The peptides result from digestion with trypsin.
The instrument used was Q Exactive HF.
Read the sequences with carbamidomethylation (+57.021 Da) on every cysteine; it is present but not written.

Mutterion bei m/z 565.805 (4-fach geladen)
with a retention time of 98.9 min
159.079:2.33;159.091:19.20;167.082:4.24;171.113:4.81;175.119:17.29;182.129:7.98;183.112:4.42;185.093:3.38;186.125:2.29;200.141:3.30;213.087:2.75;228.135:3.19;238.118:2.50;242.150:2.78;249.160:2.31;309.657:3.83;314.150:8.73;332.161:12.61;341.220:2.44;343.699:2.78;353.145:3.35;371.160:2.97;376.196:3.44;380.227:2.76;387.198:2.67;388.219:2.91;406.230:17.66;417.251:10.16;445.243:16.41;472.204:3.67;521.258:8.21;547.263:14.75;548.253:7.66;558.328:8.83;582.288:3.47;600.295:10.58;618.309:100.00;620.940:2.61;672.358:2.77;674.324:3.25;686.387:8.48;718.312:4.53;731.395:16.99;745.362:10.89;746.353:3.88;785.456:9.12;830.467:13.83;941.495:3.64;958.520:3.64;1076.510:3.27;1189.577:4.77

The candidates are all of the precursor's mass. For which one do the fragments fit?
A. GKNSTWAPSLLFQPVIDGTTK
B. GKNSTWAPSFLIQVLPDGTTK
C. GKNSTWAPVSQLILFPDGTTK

B = GKNSTWAPSFLIQVLPDGTTK. Match counts for b and y ions: 8 for A, 12 for B and 9 for C.

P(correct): 99%
Explained peaks: 159.091 immonium W | 167.082 PS-H2O internal | 185.093 PS internal | 186.125 b2 | 200.141 QV-CO internal | 213.087 PD internal | 228.135 QV internal | 242.150 IQ internal | 309.657 y6 2+ | 314.150 PSF-H2O internal | 332.161 PSF internal | 341.220 IQV internal | 387.198 b4 | 388.219 y4-H2O | 406.230 y4 | 445.243 PSFL internal | 472.204 PDGTT internal | 521.258 y5 | 558.328 PSFLI internal | 600.295 y6-H2O | 618.309 y6 | 674.324 b6 | 686.387 PSFLIQ internal | 731.395 y7 | 745.362 b7 | 830.467 y8 | 941.495 y9-NH3 | 958.520 y9 | 1076.510 b10